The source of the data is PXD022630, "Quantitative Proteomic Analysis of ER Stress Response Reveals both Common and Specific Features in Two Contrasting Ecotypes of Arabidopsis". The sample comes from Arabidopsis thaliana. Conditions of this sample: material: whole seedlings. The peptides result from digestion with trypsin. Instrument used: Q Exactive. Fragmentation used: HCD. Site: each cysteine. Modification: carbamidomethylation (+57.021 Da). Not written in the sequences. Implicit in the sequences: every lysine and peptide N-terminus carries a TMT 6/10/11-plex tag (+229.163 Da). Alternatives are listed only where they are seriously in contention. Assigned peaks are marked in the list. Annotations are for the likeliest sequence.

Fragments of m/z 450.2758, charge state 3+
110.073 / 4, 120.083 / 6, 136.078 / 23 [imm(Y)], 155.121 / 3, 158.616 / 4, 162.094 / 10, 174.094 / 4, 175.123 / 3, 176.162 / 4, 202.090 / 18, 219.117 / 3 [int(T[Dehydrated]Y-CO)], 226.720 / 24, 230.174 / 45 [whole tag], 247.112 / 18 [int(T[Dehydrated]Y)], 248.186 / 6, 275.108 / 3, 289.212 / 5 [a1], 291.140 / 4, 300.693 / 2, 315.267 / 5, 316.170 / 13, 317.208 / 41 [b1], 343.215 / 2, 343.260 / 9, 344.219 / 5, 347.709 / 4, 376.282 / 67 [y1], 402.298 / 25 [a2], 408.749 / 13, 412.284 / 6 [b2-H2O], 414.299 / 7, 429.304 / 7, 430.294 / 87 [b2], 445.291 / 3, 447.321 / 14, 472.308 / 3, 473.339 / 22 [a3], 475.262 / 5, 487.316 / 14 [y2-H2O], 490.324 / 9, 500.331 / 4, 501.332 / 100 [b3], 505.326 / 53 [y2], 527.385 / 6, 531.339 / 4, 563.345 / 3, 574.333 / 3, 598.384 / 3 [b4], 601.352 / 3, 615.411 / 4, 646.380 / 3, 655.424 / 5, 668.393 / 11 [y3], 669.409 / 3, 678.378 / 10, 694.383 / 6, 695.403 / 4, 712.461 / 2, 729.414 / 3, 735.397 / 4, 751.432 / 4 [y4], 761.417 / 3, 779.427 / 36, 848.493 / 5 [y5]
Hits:
1. SLAPT[Dehydrated]YEK - 0.90
Modifications: dehydration on T5 | Chemical formula: C57[13C]8H103N11[15N]2O17 | Calculated monoisotopic mass: 1347.7804 Da | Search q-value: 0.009 | Observed mass: 1347.806 Da | Residues the ladder does not order: none